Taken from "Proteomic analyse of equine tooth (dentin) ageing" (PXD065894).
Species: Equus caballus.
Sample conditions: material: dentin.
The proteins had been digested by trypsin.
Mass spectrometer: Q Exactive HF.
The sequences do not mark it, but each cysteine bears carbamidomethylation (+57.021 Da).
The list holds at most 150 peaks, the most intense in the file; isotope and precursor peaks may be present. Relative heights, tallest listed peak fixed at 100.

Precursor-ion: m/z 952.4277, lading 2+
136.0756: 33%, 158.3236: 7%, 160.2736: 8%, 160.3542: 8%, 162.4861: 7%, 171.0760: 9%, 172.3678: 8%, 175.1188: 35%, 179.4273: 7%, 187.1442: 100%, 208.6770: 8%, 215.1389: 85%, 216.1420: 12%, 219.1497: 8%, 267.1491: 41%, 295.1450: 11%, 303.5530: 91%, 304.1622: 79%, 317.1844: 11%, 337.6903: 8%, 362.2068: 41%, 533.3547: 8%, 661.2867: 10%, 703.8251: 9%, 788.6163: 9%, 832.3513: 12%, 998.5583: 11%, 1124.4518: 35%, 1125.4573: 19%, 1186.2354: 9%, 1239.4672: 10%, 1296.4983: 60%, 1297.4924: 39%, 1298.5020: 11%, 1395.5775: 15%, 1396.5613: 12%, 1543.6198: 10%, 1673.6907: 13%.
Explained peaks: 175.1188 -> y(1), 304.1622 -> y(2), 832.3513 -> y(6), 1124.4518 -> y(8), 1239.4672 -> y(9), 1296.4983 -> y(10), 1395.5775 -> y(11), 215.1389 -> b(2), 362.2068 -> b(3), 187.1442 -> a(2), 267.1491 -> internal FF-CO, 295.1450 -> internal FF, 136.0756 -> immonium Y, 216.1420 -> b(2) M+1, 1125.4573 -> y(8) M+1, 1297.4924 -> y(10) M+1, 1298.5020 -> y(10) M+2
Leading candidate: TLFFVGDEYYSYDER
Estimated probability: 0.99
Competing matches: none in contention
Mods: none | Elemental formula: C89H118N18O29 | Monoisotopic mass: 1902.8312 Da | Matched intensity: 70% | Bonds covered: 9 of 14 | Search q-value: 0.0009 | Protein match: Matrix metallopeptidase 20 (MMP20, F7BFH0) | Residues whose order the peaks leave open: T1-L2, E8-Y9, Y10-D13